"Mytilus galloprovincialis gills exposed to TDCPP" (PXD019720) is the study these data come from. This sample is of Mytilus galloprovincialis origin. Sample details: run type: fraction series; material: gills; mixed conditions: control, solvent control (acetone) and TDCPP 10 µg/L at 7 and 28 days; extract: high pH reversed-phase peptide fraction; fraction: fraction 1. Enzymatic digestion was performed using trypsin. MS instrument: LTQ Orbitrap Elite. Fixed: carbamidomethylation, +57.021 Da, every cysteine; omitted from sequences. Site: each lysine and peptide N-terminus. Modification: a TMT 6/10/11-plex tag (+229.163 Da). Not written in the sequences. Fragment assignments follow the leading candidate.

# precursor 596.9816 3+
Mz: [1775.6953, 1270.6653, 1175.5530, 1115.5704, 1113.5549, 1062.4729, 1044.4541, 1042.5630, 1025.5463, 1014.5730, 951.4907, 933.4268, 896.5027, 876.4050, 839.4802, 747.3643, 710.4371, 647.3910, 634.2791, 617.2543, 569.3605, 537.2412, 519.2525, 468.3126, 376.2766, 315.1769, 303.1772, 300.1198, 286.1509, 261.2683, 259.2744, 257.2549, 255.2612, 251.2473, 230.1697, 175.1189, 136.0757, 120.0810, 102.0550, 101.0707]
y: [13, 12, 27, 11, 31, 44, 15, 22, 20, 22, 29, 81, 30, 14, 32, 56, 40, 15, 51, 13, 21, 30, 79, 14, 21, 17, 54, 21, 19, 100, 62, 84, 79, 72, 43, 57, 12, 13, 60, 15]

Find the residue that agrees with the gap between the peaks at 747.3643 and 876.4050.
Taking the difference yields 129.0407, in agreement with glutamate (E), residue mass 129.0426.

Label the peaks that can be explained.
175.1189 (y1 +R) | 303.1772 (y2 +Q) | 519.2525 (y4 +SE) | 634.2791 (y5 +D) | 747.3643 (y6 +L) | 876.4050 (y7 +E) | 933.4268 (y8 +G) | 1062.4729 (y9 +E) | 1175.5530 (y10 +L) | 1042.5630 (b7) | 286.1509 (y2-17) | 617.2543 (y5-17) | 1044.4541 (y9-18) | 468.3126 (b2-17) | 710.4371 (b4-17) | 839.4802 (b5-17) | 896.5027 (b6-17) | 1025.5463 (b7-17) | 1014.5730 (a7) | 101.0707 (imm(Q)) | 102.0550 (imm(E)) | 230.1697 (whole tag)

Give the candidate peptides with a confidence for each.
VRELEGELDSEQR
Match probability: 99%
Other possibilities: none close

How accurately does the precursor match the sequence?
That is an error of +0.7 ppm, since the calculated m/z is 596.9812.

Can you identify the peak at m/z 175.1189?
The peak at m/z 175.1189 is the ion y1, which here means the last residue (R), charge 1+.

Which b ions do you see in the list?
b7.

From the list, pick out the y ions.
y1, y2, y4, y5, y6, y7, y8, y9 and y10.